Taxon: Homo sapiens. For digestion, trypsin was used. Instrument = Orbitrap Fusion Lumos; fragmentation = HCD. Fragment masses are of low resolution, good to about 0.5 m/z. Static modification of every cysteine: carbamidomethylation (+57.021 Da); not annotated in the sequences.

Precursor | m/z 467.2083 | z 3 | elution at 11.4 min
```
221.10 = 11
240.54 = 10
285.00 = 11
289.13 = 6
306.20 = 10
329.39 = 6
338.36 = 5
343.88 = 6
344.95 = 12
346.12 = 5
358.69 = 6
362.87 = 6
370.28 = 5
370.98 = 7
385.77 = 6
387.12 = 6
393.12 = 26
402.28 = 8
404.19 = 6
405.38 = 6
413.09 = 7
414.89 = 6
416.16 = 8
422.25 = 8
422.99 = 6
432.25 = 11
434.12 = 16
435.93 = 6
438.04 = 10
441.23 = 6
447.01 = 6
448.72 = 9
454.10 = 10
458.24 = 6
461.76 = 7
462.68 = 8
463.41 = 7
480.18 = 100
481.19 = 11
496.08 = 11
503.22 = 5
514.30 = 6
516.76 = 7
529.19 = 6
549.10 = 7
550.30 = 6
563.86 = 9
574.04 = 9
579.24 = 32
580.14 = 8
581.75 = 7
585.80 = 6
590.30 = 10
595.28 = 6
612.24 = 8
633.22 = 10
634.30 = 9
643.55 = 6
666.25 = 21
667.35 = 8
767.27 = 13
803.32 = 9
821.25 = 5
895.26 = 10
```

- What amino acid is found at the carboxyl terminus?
  Arginine, symbol R.

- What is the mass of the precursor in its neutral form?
  The expression (m/z − 1.00728) × 3 evaluates to 1398.603 Da.

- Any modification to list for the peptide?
  Reportable modification: yes; oxidation on M3.

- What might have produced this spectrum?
  GYM(ox)HQTSVSSMR
Conf.: confident, 99%
Next best: none found

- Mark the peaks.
  221.10 b2, 240.54 y4^2, 289.13 y2-NH3, 306.20 y2, 344.95 y9^3, 393.12 y3, 448.72 y8^2, 480.18 y4, 481.19 y4 M+1, 516.76 y9^2, 579.24 y5, 580.14 y5 M+1, 590.30 y10^2, 633.22 b5, 666.25 y6, 667.35 y6 M+1, 767.27 y7, 803.32 b7-H2O, 821.25 b7, 895.26 y8

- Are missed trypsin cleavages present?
  No site was missed.

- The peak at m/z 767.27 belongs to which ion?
  m/z: 767.27 | Ion: y7 | Description: the last 7 residues (TSVSSMR), charge 1+